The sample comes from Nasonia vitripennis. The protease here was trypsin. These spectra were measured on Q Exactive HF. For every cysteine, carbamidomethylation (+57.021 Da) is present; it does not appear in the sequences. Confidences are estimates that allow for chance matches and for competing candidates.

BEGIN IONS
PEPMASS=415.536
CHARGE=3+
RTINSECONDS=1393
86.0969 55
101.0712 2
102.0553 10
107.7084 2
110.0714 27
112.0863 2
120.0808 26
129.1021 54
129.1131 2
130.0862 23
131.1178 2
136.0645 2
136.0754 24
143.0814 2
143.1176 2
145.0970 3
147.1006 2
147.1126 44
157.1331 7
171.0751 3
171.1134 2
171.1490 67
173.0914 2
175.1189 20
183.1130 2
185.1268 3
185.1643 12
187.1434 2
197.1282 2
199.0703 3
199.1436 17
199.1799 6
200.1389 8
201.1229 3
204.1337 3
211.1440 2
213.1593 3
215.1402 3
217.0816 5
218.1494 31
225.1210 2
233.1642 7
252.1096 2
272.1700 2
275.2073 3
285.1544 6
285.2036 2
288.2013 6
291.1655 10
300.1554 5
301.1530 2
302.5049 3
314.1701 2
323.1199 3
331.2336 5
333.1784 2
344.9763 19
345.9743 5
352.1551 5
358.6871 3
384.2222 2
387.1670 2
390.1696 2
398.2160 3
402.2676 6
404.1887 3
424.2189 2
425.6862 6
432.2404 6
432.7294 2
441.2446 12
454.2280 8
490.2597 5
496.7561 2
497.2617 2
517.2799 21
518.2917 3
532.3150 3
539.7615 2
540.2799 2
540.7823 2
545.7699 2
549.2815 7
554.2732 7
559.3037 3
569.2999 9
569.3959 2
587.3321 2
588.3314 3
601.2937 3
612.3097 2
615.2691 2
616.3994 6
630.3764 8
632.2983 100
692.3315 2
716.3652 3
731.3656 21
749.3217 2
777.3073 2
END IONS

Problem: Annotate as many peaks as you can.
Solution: y1 +K 147.1126, y2 +A 218.1494, y3 +L 331.2336, y4 +A 402.2676, y6 +LD 630.3764, y7++ +H 384.2222, y8++ +N 441.2446, y10++ +SE 549.2815, y1-H2O 129.1021, y1-NH3 130.0862, y2-H2O 200.1389, y2-NH3 201.1229, y8-H2O++ 432.2404, y8-NH3++ 432.7294, y9-H2O++ 496.7561, y10-H2O++ 540.2799, b2-CH4SO 171.0751, internal-LDA 300.1554, immonium L/I 86.0969, immonium E 102.0553, immonium H 110.0714, y10-H2O++ iso1 540.7823

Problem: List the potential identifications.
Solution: M[Oxidation]SENHLDALAK
Assignment confidence: 0.99
Probably co-isolated: VVDLNDR (2+, m/z 415.72): y1 175.1189, b2 199.1436, b3 314.1701, y3 404.1887, y5 632.2983, y6 731.3656